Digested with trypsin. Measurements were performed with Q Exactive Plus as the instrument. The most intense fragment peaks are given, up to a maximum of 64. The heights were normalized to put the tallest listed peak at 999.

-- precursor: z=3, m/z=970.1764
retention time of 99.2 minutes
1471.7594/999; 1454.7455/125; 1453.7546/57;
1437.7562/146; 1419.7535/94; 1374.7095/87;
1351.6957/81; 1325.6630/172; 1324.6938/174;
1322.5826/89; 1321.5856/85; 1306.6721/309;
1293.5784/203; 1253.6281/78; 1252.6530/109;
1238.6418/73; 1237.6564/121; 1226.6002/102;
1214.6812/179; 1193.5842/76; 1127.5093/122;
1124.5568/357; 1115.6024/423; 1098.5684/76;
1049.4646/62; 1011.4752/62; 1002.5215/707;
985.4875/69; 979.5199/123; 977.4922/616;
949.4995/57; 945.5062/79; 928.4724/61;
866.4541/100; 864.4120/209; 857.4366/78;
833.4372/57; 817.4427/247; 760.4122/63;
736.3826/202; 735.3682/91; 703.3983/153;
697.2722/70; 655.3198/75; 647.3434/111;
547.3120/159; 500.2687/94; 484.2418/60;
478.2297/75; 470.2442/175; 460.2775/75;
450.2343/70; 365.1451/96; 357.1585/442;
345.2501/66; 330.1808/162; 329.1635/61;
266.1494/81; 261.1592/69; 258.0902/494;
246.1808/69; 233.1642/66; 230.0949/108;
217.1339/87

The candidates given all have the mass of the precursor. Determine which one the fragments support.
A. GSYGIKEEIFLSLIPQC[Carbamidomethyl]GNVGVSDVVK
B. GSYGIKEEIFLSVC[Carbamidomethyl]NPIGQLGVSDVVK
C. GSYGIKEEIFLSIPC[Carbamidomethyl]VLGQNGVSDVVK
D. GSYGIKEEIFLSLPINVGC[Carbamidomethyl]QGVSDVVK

C, peptide GSYGIKEEIFLSIPC[Carbamidomethyl]VLGQNGVSDVVK. Match counts for b and y ions: 16 for A, 13 for B, 22 for C and 17 for D.

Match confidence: 0.99
Fragment assignments: internal PC[Carbamidomethyl]-CO = 230.0949; internal IF-CO = 233.1642; y2+ = 246.1808; internal PC[Carbamidomethyl] = 258.0902; internal IF = 261.1592; y3+ = 345.2501; internal PC[Carbamidomethyl]V = 357.1585; b4+ = 365.1451; a5+ = 450.2343; y4+ = 460.2775; internal IPC[Carbamidomethyl]V = 470.2442; b5+ = 478.2297; internal IKEE = 500.2687; y5+ = 547.3120; internal PC[Carbamidomethyl]VLGQ = 655.3198; y7+ = 703.3983; b7+ = 735.3682; y14++ = 736.3826; y8+ = 817.4427; b8+ = 864.4120; y9-NH3+ = 928.4724; y9+ = 945.5062; a9+ = 949.4995; b9+ = 977.4922; y10-NH3+ = 985.4875; y10+ = 1002.5215; y11-NH3+ = 1098.5684; y11+ = 1115.6024; b10+ = 1124.5568; y12+ = 1214.6812; b11+ = 1237.6564; b12-H2O+ = 1306.6721; b12+ = 1324.6938; y13+ = 1374.7095; b13-H2O+ = 1419.7535; b13+ = 1437.7562; y14-H2O+ = 1453.7546; y14-NH3+ = 1454.7455; y14+ = 1471.7594